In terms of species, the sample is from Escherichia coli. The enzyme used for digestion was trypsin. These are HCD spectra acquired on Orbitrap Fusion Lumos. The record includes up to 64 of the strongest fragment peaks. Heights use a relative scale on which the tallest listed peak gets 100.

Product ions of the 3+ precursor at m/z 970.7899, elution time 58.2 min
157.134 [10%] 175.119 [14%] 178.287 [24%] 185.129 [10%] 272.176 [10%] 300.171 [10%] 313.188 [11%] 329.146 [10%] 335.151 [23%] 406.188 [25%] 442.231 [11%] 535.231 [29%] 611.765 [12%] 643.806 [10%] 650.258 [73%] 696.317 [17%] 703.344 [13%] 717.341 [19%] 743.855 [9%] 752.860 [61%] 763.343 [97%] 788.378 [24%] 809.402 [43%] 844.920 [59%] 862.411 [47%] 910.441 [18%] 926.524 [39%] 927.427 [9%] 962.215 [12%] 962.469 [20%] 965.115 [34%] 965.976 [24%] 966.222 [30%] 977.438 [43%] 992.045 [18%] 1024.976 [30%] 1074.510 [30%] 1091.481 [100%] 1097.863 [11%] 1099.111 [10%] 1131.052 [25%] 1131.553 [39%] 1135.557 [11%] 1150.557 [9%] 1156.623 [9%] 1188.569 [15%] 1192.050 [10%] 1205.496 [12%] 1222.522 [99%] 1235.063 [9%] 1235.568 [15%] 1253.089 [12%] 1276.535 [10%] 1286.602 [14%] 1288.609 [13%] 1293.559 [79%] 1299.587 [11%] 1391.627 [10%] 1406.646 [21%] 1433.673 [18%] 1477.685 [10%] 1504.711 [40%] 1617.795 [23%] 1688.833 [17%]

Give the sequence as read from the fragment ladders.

Neutral precursor mass: 2909.348 Da, from m/z 970.7899 at charge 3+.

The y ladder begins at 19.018 (water plus a proton) and is read from the C-terminus:
y1 175.119: +156.101 = R
y2 335.151: +160.032 = C(+57.02)
y3 406.188: +71.037 = A
y4 535.231: +129.043 = E
y5 650.258: +115.027 = D
y6 763.343: +113.085 = L/I
y7 862.411: +99.068 = V
y8 977.438: +115.027 = D
y9 1091.481: +114.043 = N
y10 1222.522: +131.041 = M
y11 1293.559: +71.037 = A
y12 1406.646: +113.087 = L/I
y13 1477.685: +71.039 = A
From the last y ion up to MH+: 1432.67 = a gap (residues unknown)

b series, N-terminal end first, starting from the mass of a proton (1.007):
b2 185.129: +184.122 = a gap that fits A + L/I (order open)
b3 313.188: +128.059 = Q
b4 442.231: +129.043 = E
b 1286.602: +844.371 = a gap (residues unknown)
b 1433.673: +147.071 = F
b 1504.711: +71.038 = A
b 1617.795: +113.084 = L/I
b 1688.833: +71.038 = A

Putting the steps together: [gap 184.122]QE[gap 844.371]FALAMNDVLDEAC[+57.0215]R. This is not a full sequence. L is written for L/I.

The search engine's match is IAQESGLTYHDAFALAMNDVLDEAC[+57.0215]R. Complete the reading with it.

184.122 Da is IA, whose residues add up to 184.121.
844.371 Da is SGLTYHDA, whose residues add up to 844.372.
Peptide mass: 2909.332 Da (calculated).

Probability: 0.99
Fragment assignments: 157.134 = a2; 175.119 = y1; 185.129 = b2; 313.188 = b3; 329.146 = int AQE; 335.151 = y2; 406.188 = y3; 442.231 = b4; 535.231 = y4; 611.765 = y10 2+; 643.806 = b12 2+; 650.258 = y5; 717.341 = b13 2+; 743.855 = b14-H2O 2+; 752.860 = b14 2+; 763.343 = y6; 809.402 = b15 2+; 844.920 = b16 2+; 862.411 = y7; 910.441 = b17 2+; 965.115 = precursor-NH3 3+; 977.438 = y8; 1024.976 = b19 2+; 1074.510 = b20 2+; 1091.481 = y9; 1131.052 = b21 2+; 1131.553 = b21 2+ isotope; 1188.569 = b22 2+; 1205.496 = y10-NH3; 1222.522 = y10; 1235.063 = y22 2+; 1235.568 = y22 2+ isotope; 1253.089 = b23 2+; 1276.535 = y11-NH3; 1286.602 = b12; 1288.609 = b24 2+; 1293.559 = y11; 1299.587 = y23 2+; 1406.646 = y12; 1433.673 = b13; 1477.685 = y13; 1504.711 = b14; 1617.795 = b15; 1688.833 = b16